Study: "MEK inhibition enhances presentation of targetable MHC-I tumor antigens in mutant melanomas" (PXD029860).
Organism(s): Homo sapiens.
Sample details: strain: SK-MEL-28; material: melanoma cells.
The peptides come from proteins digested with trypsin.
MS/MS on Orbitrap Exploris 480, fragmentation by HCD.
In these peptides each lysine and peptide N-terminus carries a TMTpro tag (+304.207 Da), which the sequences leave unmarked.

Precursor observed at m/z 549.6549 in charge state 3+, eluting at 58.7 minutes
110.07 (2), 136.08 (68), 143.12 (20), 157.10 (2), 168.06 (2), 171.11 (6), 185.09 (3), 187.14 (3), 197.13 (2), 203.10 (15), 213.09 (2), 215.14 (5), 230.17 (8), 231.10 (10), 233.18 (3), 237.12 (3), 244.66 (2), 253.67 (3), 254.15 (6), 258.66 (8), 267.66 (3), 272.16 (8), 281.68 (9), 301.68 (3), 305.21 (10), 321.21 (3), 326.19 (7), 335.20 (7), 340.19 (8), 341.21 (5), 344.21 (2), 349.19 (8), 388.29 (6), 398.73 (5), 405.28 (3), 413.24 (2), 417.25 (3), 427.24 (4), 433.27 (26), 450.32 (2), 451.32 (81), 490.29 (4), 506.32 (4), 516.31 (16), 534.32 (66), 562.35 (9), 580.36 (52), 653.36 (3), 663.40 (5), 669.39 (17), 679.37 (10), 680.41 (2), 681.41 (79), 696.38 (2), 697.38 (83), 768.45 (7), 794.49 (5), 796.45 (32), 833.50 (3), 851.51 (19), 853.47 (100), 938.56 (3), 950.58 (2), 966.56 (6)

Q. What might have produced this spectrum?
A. QTYVGITEK
Assignment confidence: 0.99
Competing matches: none

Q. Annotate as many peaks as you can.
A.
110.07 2 unassigned
136.08 68 Imm-Y
143.12 20 internal-GI-CO
157.10 2 internal-VG
168.06 2 unassigned
171.11 6 internal-GI
185.09 3 unassigned
187.14 3 internal-IT-CO
197.13 2 internal-IT-H2O
203.10 15 internal-TE-CO
213.09 2 internal-TE-H2O
215.14 5 internal-IT
230.17 8 unassigned
231.10 10 internal-TE
233.18 3 unassigned
237.12 3 unassigned
244.66 2 unassigned
253.67 3 unassigned
254.15 6 internal-GIT-H2O
258.66 8 unassigned
267.66 3 unassigned
272.16 8 internal-GIT
281.68 9 y2-H2O^2+
301.68 3 unassigned
305.21 10 cleaved tag
321.21 3 unassigned
326.19 7 unassigned
335.20 7 unassigned
340.19 8 unassigned
341.21 5 y3^2+
344.21 2 unassigned
349.19 8 unassigned
388.29 6 unassigned
398.73 5 unassigned
405.28 3 a1
413.24 2 unassigned
417.25 3 y5-H2O^2+
427.24 4 unassigned
433.27 26 b1
450.32 2 unassigned
451.32 81 y1
490.29 4 unassigned
506.32 4 a2
516.31 16 b2-H2O
534.32 66 b2
562.35 9 y2-H2O
580.36 52 y2
653.36 3 unassigned
663.40 5 y3-H2O
669.39 17 a3
679.37 10 b3-H2O
680.41 2 unassigned
681.41 79 y3
696.38 2 unassigned
697.38 83 b3
768.45 7 a4
794.49 5 y4
796.45 32 b4
833.50 3 y5-H2O
851.51 19 y5
853.47 100 b5
938.56 3 a6
950.58 2 y6
966.56 6 b6

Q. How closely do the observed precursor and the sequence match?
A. The m/z should be 549.6585 in theory, so the error is -6.5 ppm.